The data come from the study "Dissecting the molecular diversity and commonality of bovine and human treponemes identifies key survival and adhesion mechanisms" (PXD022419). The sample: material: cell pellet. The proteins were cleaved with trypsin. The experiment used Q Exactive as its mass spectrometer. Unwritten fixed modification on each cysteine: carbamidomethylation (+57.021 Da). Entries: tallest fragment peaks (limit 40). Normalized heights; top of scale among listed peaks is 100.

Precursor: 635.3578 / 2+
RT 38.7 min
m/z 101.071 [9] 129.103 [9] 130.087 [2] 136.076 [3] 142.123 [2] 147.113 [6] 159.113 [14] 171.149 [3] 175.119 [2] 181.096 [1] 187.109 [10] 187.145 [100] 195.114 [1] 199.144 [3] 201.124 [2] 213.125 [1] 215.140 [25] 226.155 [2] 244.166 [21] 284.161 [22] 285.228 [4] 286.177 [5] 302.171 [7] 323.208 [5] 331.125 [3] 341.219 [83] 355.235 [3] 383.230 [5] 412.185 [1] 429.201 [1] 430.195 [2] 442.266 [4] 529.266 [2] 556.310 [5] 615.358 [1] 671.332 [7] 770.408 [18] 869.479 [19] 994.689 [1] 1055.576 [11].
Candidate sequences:
1. TLSVVVDNTPPK 0.99
From protein: Ig-like domain-containing protein (TPHV1_120073, A0A0B7GQT3); Location: 107-118; Measured neutral mass: 1268.701 Da; Stretches of unproven order: T1-L2
Labelled peaks: y(1)-H2O 129.10; y(1)-NH3 130.09; y(1) 147.11; SV-CO internal 159.11; VV-CO internal 171.15; SV internal 187.11; a(2) 187.15; PP internal 195.11; VV internal 199.14; LS internal 201.12; b(2) 215.14; y(2)-H2O 226.16; y(2) 244.17; b(3)-H2O 284.16; SVV internal 286.18; b(3) 302.17; y(3)-H2O 323.21; DNT internal 331.13; y(3) 341.22; b(4)-H2O 383.23; VDNT internal 430.20; y(4) 442.27; y(5) 556.31; y(6) 671.33; y(7) 770.41; y(8) 869.48; y(10) 1055.58